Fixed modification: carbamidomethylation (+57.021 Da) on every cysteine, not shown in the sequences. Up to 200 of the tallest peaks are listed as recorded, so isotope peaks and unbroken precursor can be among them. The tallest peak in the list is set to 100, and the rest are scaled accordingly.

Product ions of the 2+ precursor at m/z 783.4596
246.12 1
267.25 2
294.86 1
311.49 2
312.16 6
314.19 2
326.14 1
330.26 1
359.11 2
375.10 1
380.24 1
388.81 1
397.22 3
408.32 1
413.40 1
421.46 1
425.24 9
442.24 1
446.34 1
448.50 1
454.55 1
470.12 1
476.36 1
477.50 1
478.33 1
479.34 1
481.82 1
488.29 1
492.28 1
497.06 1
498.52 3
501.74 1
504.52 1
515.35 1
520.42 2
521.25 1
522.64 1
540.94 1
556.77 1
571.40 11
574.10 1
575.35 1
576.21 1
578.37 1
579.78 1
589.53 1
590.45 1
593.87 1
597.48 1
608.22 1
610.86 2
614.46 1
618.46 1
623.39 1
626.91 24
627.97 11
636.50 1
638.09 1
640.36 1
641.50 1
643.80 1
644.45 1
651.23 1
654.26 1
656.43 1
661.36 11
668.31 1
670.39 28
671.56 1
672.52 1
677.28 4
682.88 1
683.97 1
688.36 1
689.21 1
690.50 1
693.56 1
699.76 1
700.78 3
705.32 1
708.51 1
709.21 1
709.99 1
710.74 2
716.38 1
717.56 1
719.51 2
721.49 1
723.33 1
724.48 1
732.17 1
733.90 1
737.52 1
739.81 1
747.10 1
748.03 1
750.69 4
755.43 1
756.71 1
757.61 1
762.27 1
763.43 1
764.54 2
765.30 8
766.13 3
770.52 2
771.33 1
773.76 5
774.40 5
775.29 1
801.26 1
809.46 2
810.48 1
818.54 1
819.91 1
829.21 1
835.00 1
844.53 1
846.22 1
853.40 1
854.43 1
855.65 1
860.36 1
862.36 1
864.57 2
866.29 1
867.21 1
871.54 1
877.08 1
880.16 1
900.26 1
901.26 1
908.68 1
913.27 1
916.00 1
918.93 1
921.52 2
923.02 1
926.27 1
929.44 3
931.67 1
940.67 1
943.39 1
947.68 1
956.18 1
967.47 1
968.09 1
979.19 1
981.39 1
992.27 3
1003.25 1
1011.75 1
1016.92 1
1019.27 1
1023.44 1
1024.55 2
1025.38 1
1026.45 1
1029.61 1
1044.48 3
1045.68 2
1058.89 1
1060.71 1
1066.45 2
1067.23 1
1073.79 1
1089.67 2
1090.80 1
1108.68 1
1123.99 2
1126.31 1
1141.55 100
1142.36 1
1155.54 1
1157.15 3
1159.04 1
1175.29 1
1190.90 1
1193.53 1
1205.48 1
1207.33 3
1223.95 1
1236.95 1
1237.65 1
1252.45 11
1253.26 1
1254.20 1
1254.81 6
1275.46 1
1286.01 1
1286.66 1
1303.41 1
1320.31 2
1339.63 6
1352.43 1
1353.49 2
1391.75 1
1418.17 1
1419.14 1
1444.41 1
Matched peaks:
312.16 b3
397.22 a4
425.24 b4
571.40 y5 or y10++
677.28 y12++
774.40 parent-H2O++
1044.48 y9
1141.55 y10
1142.36 y10 isotope
Best candidate: VLVIPTNEELVIAR (0.90)
PTMs: none
Theoretical neutral mass: 1564.9188 Da
Share of listed intensity explained: 33%
Organism: Anaerotignum neopropionicum
Measured neutral mass: 1564.905 Da
Order not shown by the fragments: V1-L2, T6-R14

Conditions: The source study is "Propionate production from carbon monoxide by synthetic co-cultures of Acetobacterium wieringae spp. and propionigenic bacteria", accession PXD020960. Species in the dataset: Acetobacterium wieringae and Anaerotignum neopropionicum DSM 3847. Sample conditions: strain: Acetobacterium wieringae strain JM + Anaerotignum neopropionicum DSM 3847; material: cell pellet; treatment: carbon monoxide with 20 mM acetate; medium: basal medium with 1 mM formate, 0.1 g/L yeast extract, 20 mM acetate, CO/N2/CO2 (50:30:20) headspace; time: day 15; extract: SDS lysate, in-gel trypsin digest; fraction: gel slice 2. Proteins were subjected to digestion with trypsin. Spectra from LTQ Orbitrap, fragmentation method CID. Fragments were measured at unit resolution, so match them within 0.5 m/z.